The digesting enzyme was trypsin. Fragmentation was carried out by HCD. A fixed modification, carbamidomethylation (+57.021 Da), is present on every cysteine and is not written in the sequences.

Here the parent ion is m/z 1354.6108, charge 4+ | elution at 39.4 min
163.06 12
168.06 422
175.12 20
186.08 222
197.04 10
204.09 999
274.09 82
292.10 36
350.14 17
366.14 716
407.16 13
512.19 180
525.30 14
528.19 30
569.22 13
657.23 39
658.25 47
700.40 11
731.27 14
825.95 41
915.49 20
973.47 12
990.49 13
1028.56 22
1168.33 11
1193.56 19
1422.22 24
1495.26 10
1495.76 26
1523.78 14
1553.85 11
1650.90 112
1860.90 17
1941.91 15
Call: SNYTPITNVPPEVTVLTNSPVELR, glycosylated (about 2774 Da of glycan, composition uncertain), taking the precursor as the M+1 isotope peak (very likely)
Neutral mass: 5414.414 Da
Fragment assignments: oxonium HexNAc-2H2O at 168.06, y1 at 175.12, oxonium HexNAc-H2O at 186.08, oxonium HexNAc at 204.09, oxonium NeuAc-H2O at 274.09, oxonium NeuAc at 292.10, oxonium HexHexNAc at 366.14, oxonium HexHexNAcFuc at 512.19, internal PITNV at 525.30, oxonium Hex2HexNAc at 528.19, oxonium HexHexNAcNeuAc at 657.23, y6 at 700.40, y15(2+) at 825.95, y8 at 915.49, b9-17 at 973.47, b9 at 990.49, y9 at 1028.56, Y1(2+) at 1422.22, Y1+Fuc(2+) at 1495.26, b14-18 at 1495.76, Y2(2+) at 1523.78, y14 at 1553.85, y15 at 1650.90